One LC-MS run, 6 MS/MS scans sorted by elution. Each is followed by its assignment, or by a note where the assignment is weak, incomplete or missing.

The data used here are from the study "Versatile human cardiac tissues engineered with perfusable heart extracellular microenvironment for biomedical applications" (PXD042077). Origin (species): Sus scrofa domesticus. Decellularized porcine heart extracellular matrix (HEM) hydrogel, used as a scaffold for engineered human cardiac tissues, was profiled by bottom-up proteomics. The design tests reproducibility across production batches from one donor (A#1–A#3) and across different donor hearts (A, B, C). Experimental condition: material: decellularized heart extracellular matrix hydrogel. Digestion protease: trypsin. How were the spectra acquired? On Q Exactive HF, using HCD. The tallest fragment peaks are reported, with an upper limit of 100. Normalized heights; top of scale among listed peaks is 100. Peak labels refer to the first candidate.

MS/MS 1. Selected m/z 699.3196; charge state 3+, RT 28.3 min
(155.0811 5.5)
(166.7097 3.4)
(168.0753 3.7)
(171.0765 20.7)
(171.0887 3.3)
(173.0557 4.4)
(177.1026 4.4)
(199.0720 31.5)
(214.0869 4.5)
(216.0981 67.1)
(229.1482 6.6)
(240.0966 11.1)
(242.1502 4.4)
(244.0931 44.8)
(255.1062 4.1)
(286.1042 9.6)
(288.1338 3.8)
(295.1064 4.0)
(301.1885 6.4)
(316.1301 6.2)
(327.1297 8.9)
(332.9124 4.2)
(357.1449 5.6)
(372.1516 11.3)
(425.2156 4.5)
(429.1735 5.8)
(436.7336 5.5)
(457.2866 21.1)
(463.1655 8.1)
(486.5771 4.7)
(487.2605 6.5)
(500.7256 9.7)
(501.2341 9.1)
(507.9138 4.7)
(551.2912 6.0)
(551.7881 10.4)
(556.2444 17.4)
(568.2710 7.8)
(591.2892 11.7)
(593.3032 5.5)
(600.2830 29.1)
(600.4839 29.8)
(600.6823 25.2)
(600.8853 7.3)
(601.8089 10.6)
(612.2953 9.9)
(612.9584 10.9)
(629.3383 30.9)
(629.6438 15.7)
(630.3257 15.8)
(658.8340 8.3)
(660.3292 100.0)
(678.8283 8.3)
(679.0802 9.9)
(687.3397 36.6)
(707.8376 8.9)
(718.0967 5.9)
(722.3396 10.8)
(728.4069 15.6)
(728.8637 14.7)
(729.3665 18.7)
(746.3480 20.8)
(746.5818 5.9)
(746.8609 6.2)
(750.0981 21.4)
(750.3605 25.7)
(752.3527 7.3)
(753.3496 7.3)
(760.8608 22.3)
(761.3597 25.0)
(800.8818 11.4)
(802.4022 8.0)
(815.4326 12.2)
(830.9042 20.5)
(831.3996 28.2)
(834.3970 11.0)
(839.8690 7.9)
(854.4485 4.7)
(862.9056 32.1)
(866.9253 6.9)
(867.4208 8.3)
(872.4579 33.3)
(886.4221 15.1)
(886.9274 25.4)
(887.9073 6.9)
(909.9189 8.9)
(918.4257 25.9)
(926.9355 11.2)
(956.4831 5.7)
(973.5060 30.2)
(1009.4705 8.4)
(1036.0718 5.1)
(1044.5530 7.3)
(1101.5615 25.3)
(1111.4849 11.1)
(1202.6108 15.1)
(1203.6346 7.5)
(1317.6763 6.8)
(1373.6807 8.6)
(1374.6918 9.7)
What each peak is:
y3 +GPK 301.19
y4 +R 457.29
y4++ 229.15
y6 +GD 629.34
y7 +V 728.41
y8 +S 815.43
y9 +G 872.46
y9++ 436.73
y10 +T 973.51
y10++ 487.26
y11 +A 1044.55
y12 +G 1101.56
y12++ 551.29
y13 +T 1202.61
y13++ 601.81
y14++ +N 658.83
y15 +G 1373.68
y15++ 687.34
y16++ +M[Oxidation] 760.86
y17++ +F 834.40
y18++ +G 862.91
y19++ +Q 926.94
b2 +[Carbamidomethyl]-GE 244.09
b3 +Q 372.15
b4 +G 429.17
y9-H2O 854.45
y10-NH3 956.48
y13-NH3++ 593.30
y15-NH3++ 678.83
y16-CH4SO++ 728.86
y16-NH3++ 752.35
y18-CH4SO++ 830.90
y19-NH3++ 918.43
a2 216.10
y16-CH4SO++ M+1 729.37
y16++ M+1 761.36
y18-CH4SO++ M+1 831.40
y15 M+1 1374.69
Hits:
  [Carbamidomethyl]-GEQGFM[Oxidation]GNTGATGSVGDRGPK, probability 70%

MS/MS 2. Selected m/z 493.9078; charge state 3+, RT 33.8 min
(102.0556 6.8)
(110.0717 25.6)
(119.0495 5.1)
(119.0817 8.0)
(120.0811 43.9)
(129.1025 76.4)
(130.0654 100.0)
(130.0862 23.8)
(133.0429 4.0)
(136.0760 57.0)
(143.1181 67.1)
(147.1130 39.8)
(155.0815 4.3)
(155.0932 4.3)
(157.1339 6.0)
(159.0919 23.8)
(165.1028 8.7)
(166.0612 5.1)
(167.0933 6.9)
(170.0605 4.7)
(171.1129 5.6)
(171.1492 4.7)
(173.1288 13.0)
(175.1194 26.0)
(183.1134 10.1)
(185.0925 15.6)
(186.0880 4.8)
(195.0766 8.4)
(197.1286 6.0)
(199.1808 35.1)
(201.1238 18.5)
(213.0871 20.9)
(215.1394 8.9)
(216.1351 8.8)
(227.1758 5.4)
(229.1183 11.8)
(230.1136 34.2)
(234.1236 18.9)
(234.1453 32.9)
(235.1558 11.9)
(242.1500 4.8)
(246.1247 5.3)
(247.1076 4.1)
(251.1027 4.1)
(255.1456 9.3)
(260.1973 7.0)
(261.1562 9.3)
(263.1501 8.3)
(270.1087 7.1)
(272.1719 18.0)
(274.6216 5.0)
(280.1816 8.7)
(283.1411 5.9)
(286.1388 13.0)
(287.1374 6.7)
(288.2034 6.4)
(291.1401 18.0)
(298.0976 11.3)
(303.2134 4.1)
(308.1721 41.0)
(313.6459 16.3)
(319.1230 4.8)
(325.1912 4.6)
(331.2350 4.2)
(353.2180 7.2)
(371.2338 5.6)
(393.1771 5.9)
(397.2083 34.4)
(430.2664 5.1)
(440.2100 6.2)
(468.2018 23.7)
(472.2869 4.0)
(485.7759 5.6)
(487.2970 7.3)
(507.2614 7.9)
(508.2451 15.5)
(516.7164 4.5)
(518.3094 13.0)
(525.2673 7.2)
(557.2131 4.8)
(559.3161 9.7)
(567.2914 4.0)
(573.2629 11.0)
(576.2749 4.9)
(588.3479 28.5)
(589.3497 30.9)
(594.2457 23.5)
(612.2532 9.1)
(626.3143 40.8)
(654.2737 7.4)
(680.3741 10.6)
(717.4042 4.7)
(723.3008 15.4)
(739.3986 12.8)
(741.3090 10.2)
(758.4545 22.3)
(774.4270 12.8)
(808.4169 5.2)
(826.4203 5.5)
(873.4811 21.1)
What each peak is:
y1 +K 147.11
y2 +S 234.15
y3 +Y 397.21
y4 +Q 525.27
y5 +T 626.31
y6 +L 739.40
b1 +[Carbamidomethyl]-L 171.11
b2 +H 308.17
b3 +C[Carbamidomethyl] 468.20
b5 +WS 741.31
y1-H2O 129.10
y1-NH3 130.09
y2-H2O 216.14
y4-H2O 507.26
y4-NH3 508.25
y7-H2O 808.42
b5-H2O 723.30
a1 143.12
a3 440.21
TQY internal 393.18
H immonium 110.07
C(cam) immonium 133.04
Y immonium 136.08
W immonium 159.09
Hits:
  [Carbamidomethyl]-LHC[Carbamidomethyl]WSLTQYSK, probability 70%
  LH[Carbamidomethyl]C[Carbamidomethyl]WSLTQYSK, probability 15%

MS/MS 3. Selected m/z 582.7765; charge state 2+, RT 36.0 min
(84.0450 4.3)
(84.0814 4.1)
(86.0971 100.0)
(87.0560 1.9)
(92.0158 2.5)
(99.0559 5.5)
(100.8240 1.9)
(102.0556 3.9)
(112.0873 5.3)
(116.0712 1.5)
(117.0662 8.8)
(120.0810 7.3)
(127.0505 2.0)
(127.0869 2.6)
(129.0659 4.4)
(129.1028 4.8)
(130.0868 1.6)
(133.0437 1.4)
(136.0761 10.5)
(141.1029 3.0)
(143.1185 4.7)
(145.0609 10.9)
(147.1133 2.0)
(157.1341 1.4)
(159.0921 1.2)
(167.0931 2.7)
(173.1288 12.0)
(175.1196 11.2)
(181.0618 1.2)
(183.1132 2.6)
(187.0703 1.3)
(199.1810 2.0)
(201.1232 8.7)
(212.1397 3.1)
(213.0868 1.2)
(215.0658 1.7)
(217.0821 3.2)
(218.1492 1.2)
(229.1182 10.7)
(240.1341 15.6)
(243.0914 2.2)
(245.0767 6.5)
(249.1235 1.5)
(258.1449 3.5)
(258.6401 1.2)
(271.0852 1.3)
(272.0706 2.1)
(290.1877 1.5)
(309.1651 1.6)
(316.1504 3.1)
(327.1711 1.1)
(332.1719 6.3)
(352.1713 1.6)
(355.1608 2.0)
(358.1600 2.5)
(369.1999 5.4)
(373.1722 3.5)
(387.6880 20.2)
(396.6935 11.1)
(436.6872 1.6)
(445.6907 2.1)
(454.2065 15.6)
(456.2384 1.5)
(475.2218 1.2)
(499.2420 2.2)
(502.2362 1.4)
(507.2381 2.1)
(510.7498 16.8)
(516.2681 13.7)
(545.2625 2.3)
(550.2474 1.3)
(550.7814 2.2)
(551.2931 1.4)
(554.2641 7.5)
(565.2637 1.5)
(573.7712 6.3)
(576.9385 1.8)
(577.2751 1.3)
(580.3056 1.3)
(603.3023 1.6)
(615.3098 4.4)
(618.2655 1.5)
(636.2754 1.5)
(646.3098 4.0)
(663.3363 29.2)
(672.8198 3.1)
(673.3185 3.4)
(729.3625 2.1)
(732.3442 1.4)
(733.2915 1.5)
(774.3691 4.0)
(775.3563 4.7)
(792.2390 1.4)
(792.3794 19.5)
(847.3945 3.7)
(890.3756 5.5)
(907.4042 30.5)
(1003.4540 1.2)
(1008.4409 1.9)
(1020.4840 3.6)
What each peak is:
y1 +R 175.12
y2 +H[Carbamidomethyl] 369.20
y3 +F 516.27
y4 +F 663.34
y4++ 332.17
y5 +E 792.38
y5++ 396.69
y6 +D 907.40
y6++ 454.21
y7 +L 1020.48
y7++ 510.75
y8++ +S 554.26
b2 +GS 145.06
b3 +L 258.14
b4 +D 373.17
y2-NH3 352.17
y3-NH3 499.24
y4-NH3 646.31
y5-H2O 774.37
y5-NH3 775.36
y5-H2O++ 387.69
y6-NH3 890.38
y6-NH3++ 445.69
y7-NH3++ 502.24
y8-H2O++ 545.26
b2-H2O 127.05
b3-H2O 240.13
b4-H2O 355.16
a2 117.07
precursor-H2O++ 573.77
SL-CO internal 173.13
SL-H2O internal 183.11
SL internal 201.12
DE-CO internal 217.08
LD internal 229.12
DE internal 245.08
SLD internal 316.15
LDE internal 358.16
EFFH[Carbamidomethyl] internal 618.27
E-H2O immonium 84.05
L/I immonium 86.10
E immonium 102.06
R-NH3 immonium 112.09
F immonium 120.08
Hits:
  GSLDEFFH[Carbamidomethyl]R, probability 90%
Mods: carbamidomethylation on H8
Calculated monoisotopic mass: 1163.5360 Da
Error: +2.1 ppm
Bonds covered: 8 of 8

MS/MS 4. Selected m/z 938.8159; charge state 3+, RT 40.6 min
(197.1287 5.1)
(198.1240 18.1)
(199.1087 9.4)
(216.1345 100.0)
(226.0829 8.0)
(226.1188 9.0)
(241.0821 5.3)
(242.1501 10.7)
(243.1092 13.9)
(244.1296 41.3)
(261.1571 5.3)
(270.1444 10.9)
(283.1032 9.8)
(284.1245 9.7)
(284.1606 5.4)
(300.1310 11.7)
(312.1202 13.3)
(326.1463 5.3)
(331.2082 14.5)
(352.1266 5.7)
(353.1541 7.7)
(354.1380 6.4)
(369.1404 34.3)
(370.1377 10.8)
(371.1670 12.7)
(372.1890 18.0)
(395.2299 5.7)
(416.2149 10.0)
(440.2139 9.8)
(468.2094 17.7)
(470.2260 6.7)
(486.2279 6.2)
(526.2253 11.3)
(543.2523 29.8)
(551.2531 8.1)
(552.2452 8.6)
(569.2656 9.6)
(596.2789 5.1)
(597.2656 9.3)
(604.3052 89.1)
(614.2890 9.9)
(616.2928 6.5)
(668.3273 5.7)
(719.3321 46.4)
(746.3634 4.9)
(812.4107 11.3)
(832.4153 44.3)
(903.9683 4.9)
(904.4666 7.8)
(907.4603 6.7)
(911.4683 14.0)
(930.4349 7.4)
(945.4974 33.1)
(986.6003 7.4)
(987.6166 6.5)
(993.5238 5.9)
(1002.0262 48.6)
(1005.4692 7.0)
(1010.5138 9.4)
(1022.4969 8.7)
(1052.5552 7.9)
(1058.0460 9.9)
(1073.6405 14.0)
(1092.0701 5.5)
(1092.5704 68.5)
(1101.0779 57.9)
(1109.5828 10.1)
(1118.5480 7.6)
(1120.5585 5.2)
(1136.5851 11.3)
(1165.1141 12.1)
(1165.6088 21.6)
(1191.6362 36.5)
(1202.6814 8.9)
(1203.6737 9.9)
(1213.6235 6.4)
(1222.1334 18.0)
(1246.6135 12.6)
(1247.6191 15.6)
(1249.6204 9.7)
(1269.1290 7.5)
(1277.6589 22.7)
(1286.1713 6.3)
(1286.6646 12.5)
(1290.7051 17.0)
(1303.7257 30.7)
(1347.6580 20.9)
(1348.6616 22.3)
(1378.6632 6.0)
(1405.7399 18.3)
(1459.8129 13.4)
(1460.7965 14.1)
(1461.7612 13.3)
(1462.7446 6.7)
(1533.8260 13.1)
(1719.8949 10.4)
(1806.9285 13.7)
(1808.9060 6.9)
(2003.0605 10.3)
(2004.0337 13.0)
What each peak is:
y3 +GVR 331.21
y6 +GSE 604.31
y7 +D 719.33
y8 +I 832.42
y9 +L 945.50
y10 +F 1092.57
y11 +V 1191.64
y12 +V 1290.71
y13 +D 1405.74
y14 +K 1533.83
y16 +GE 1719.89
y17 +S 1806.93
y17++ 903.97
y19 +PV 2003.06
y19++ 1002.03
y20++ +T 1052.56
y21++ +P 1101.08
y22++ +A 1136.59
y23++ +G 1165.11
y24++ +N 1222.13
y25++ +Q 1286.17
b2 +[Carbamidomethyl]-SV 244.13
b3 +Q 372.19
b4 +N 486.23
b5 +G 543.25
b6 +A 614.29
b16++ 812.41
y19-NH3++ 993.52
y21-H2O++ 1092.07
y24-NH3++ 1213.62
y25-NH3++ 1277.66
b2-H2O 226.12
b5-NH3 526.23
b6-H2O 596.28
b6-NH3 597.27
a2 216.13
PV internal 197.13
PT internal 199.11
QN internal 243.11
APT internal 270.14
PVS internal 284.16
QNG internal 300.13
QNGA internal 371.17
PTPV internal 395.23
PVSGE internal 470.23
y17++ M+1 904.47
y23++ M+1 1165.61
y25++ M+1 1286.66
Hits:
  [Carbamidomethyl]-SVQNGAPTPVSGEKDVVFLIDGSEGVR, probability 55%

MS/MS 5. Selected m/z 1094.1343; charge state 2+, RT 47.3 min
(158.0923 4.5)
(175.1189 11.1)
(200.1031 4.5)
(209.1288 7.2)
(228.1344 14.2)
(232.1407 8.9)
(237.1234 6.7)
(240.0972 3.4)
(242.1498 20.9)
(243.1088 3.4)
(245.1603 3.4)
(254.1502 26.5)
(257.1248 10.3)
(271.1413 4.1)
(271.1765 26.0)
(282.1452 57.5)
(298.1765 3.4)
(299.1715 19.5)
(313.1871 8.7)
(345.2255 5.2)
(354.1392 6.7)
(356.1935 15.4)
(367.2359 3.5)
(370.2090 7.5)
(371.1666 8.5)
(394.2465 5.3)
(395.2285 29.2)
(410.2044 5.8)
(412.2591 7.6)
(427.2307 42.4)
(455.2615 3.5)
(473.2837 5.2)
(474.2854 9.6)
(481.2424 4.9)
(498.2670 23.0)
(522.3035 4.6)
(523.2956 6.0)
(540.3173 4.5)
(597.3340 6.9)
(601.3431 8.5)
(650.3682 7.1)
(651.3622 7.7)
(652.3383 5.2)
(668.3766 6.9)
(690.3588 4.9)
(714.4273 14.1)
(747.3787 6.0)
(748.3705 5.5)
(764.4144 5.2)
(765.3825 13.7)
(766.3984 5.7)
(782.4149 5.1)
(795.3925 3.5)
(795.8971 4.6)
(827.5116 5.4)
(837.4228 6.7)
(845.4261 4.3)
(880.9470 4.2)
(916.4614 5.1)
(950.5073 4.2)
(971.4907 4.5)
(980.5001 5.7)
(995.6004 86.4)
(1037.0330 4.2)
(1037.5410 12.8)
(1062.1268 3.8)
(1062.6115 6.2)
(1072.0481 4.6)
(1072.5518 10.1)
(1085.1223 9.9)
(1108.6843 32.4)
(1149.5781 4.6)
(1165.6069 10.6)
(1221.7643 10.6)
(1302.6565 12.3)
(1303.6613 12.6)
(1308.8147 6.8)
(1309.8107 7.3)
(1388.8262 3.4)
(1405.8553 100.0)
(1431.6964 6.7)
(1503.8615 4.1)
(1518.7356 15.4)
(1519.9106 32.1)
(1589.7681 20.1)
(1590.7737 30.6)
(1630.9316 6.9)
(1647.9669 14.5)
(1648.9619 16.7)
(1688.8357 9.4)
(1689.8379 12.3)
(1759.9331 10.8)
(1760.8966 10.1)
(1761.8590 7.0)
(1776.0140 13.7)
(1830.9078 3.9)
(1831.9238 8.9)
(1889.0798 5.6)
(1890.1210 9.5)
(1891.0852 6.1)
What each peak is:
y1 +R 175.12
y2 +G 232.14
y3 +I 345.23
y4 +Q 473.28
y5 +Q 601.34
y6 +L 714.43
y7 +L 827.51
y9 +PA 995.60
y10 +L 1108.68
y11 +L 1221.76
y12 +S 1308.81
y13 +P 1405.86
y14 +N 1519.91
y15 +Q 1647.97
y16 +Q 1776.01
b2 +[Carbamidomethyl]-QI 299.17
b3 +I 412.26
b4 +Q 540.32
b5 +Q 668.38
b6 +N 782.41
y13-NH3 1388.83
y15-NH3 1630.93
b2-NH3 282.15
b3-H2O 394.25
b3-NH3 395.23
b4-H2O 522.30
b5-H2O 650.37
b6-H2O 764.41
b6-NH3 765.38
a1 158.09
a2 271.18
precursor-H2O++ 1085.12
IQ internal 242.15
QN internal 243.11
QQ internal 257.12
PSL internal 298.18
IQQ internal 370.21
QQN internal 371.17
QQIG internal 427.23
y12 M+1 1309.81
y15 M+1 1648.96
Hits:
  [Carbamidomethyl]-QIIQQNPSLLPALLQQIGR, probability 25%

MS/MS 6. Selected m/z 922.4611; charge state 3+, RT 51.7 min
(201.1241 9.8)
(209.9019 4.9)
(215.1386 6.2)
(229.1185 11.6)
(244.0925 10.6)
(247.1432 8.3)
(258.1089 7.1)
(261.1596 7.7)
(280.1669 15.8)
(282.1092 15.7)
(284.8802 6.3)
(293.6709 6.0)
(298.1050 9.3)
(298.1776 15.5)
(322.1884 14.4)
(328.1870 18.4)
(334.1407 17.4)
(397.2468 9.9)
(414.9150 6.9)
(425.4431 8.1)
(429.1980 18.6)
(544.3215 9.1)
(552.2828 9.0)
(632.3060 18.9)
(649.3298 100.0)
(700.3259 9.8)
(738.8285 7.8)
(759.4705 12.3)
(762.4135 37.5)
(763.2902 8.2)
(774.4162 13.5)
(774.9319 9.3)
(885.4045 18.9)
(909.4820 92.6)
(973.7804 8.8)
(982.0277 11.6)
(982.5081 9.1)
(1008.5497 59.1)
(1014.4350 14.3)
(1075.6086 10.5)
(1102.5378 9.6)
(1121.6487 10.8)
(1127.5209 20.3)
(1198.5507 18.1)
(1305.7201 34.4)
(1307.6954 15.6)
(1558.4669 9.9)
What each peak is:
y2 +FR 322.19
y4 +TE 552.28
y5 +P 649.33
y6 +I 762.41
y7 +F 909.48
y8 +V 1008.55
y11 +PSL 1305.72
b3 +AAD 258.11
b8 885.40
b9 +E 1014.44
b10 +I 1127.52
b11 +A 1198.55
y5-NH3 632.31
SL internal 201.12
DQ internal 244.09
VF internal 247.14
FI internal 261.16
PSL-H2O internal 280.17
PSL internal 298.18
AFD internal 334.14
PSLV internal 397.25
ELE[Carbamidomethyl] internal 429.20
Hits:
  AADQAELE[Carbamidomethyl]EIAFDPSLVFIPTEFR, probability 25%
  AADQAE[Carbamidomethyl]LEEIAFDPSLVFIPTEFR, probability 25%
  [Carbamidomethyl]-AADQAELEEIAFDPSLVFIPTEFR, probability 10%
  AADQAELEE[Carbamidomethyl]IAFDPSLVFIPTEFR, probability 5%